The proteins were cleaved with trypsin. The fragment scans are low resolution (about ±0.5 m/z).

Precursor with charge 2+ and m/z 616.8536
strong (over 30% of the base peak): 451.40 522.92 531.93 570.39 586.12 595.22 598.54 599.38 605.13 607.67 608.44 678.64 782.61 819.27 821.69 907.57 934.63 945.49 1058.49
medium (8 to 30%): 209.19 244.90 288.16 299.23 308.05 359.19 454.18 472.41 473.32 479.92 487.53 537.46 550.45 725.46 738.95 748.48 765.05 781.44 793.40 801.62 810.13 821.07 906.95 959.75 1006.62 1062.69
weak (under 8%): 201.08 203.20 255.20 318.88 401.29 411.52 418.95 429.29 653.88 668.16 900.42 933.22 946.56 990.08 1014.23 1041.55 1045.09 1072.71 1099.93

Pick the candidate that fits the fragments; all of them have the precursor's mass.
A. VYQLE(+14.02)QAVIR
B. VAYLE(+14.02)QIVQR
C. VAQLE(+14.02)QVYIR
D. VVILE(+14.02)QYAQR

The answer is C. b and y ions matched to peaks: 4 for A, 3 for B, 13 for C and 2 for D.

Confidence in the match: 90%
Annotated peaks: 288.16 is y2 +IR, 451.40 is y3 +Y, 550.45 is y4 +V, 678.64 is y5 +Q, 821.69 is y6 +E(+14.02), 411.52 is y6^2, 934.63 is y7 +L, 1062.69 is y8 +Q, 531.93 is y8^2, 299.23 is b3 +VAQ, 782.61 is b7, 945.49 is b8 +Y, 1058.49 is b9 +I, 537.46 is b5-H2O, 1041.55 is b9-NH3, 607.67 is precursor-H2O^2, 946.56 is b8+i